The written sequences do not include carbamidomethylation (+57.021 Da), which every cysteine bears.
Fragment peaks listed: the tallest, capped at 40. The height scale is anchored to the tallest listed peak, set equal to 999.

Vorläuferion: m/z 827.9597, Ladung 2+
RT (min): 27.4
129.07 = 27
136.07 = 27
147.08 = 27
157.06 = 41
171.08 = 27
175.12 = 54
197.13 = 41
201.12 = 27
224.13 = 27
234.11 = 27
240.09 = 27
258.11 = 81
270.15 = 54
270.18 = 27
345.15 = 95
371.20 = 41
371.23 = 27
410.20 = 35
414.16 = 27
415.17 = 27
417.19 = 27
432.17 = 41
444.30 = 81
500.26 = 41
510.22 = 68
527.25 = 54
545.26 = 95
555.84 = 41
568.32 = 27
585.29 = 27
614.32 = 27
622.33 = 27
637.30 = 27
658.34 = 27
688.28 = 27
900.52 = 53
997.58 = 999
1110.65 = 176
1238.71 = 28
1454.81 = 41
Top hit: ISSEQLPSQQLGIVR
Match confidence: 90%
Other possibilities: n/a
Modified residues: none
Precursor error: -0.1 ppm
Bond coverage: 6 of 14
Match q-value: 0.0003
Precursor neutral mass: 1653.905 Da
Residues whose order the peaks leave open: I1-S2, S3-E4, S8-L11, G12-R15
Assignments: 997.58 = y9; 1110.65 = y10; 545.26 = b5; 258.11 = int(EQ); 444.30 = y4; 270.15 = b3-18; 527.25 = b5-18; 900.52 = y8; 371.20 = int(EQL); 555.84 = y10^2; 1454.81 = y13; 1238.71 = y11; 201.12 = b2; 270.18 = int(GIV); 417.19 = b4; 658.34 = b6

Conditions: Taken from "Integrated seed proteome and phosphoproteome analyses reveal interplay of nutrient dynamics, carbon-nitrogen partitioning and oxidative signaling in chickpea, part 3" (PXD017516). organism=Cicer arietinum. Proteins were digested with trypsin. Analysis was carried out on TripleTOF 6600.